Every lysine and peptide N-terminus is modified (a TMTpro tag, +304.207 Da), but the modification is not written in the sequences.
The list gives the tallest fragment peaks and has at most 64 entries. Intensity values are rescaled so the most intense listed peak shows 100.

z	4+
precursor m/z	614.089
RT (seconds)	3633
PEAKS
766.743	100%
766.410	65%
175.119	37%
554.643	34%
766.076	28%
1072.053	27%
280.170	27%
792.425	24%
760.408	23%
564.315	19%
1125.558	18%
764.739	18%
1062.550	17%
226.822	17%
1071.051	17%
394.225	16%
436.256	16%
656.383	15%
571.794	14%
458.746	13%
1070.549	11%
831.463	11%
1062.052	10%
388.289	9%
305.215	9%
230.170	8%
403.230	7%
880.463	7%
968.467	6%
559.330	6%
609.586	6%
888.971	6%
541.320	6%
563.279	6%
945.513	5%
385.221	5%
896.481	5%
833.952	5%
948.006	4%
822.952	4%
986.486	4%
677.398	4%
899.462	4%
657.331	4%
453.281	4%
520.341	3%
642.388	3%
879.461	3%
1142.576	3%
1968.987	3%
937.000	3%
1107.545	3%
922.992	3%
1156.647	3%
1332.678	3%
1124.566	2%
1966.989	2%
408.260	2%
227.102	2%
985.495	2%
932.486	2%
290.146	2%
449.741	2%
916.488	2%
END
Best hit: MQIDSKPEELDRLDR
Certainty: 99%
Elemental formula: C92[13C]14H179N25[15N]4O34S
Monoisotopic mass: 2452.3241 Da
Explained intensity: 50%
Observed mass: 2452.327 Da
Annotation: 175.119 = y(1), 227.102 = int. PE, 280.170 = y(4)²⁺, 290.146 = y(2), 305.215 = intact tag, 385.221 = y(3)-H2O, 394.225 = y(6)²⁺, 403.230 = y(3), 408.260 = a(1), 436.256 = b(1), 449.741 = y(7)-H2O²⁺, 458.746 = y(7)²⁺, 520.341 = int. SK, 541.320 = y(4)-H2O, 554.643 = y(11)³⁺, 559.330 = y(4), 563.279 = y(9)-NH3²⁺, 564.315 = b(2), 571.794 = y(9)²⁺, 609.586 = precursor-H2O⁴⁺, 656.383 = b(6)²⁺, 657.331 = y(5)-NH3, 677.398 = b(3), 760.408 = b(14)³⁺, 792.425 = b(4), 822.952 = y(11)-NH3²⁺, 831.463 = y(11)²⁺, 833.952 = b(9)²⁺, 879.461 = b(5), 880.463 = y(12)-NH3²⁺, 888.971 = y(12)²⁺, 899.462 = y(7)-NH3, 916.488 = y(7), 937.000 = y(13)-NH3²⁺, 945.513 = y(13)²⁺, 948.006 = b(11)²⁺, 1124.566 = y(9)-H2O, 1125.558 = y(9)-NH3, 1142.576 = y(9)

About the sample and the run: Digestion of the proteins employed trypsin. The instrument was Orbitrap Fusion Lumos.